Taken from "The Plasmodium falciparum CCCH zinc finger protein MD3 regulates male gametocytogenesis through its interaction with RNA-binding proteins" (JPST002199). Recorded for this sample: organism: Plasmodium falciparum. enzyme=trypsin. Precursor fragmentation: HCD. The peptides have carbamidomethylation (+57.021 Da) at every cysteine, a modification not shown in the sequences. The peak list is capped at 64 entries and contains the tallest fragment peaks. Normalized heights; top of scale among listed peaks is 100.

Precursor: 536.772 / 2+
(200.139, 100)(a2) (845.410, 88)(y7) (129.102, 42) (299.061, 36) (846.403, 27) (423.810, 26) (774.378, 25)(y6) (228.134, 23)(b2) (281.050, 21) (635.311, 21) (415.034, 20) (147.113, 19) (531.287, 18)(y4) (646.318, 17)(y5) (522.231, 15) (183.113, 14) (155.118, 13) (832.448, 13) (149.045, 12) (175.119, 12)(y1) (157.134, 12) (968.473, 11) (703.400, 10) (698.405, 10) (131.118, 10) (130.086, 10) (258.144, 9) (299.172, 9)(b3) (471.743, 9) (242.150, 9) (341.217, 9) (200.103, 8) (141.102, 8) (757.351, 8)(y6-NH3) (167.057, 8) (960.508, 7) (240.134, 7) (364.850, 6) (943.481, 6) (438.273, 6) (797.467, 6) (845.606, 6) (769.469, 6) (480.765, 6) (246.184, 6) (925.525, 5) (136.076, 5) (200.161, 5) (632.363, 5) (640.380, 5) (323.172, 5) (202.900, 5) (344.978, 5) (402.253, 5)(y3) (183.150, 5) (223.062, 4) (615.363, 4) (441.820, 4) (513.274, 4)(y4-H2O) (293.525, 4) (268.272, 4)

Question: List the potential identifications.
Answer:
1) NIAQDEINR | secure

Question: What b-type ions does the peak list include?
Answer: b2 and b3.